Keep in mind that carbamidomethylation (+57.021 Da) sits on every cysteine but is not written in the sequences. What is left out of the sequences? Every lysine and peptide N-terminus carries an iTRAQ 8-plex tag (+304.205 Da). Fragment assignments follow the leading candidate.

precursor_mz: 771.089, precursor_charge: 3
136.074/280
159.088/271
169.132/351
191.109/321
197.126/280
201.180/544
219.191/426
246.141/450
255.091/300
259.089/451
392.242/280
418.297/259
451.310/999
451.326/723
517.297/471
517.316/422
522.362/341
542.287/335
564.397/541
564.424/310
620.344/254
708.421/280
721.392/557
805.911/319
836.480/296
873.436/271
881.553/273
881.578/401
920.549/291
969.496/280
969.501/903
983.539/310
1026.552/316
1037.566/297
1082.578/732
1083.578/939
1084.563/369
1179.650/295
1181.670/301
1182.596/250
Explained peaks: 392.242: b1 | 451.326: y1 | 564.397: y2 | 620.344: b3 | 721.392: b4 | 881.578: y5 | 1026.552: b7 | 1181.670: y8-NH3 | 1182.596: b9-H2O
Suggested sequence: SLDTFASSSMVGFLLK
How sure: fairly high
Competing matches: none close
Mods: only the fixed ones; Chemical formula: C91[13C]14H171N23[15N]2O30S; Share of listed intensity explained: 22%; Bonds covered: 7 of 15; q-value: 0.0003; Order not shown by the fragments: L2-D3, F5-S7, S8-V11, G12-L14

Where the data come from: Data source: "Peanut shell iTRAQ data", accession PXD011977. The biological material was derived from Arachis hypogaea. Sample details: run type: fraction series; material: shell; extract: high-pH reversed-phase peptide fraction; itraq channels: mixed treatment conditions. Cleavage enzyme: trypsin. Instrument used: TripleTOF 5600.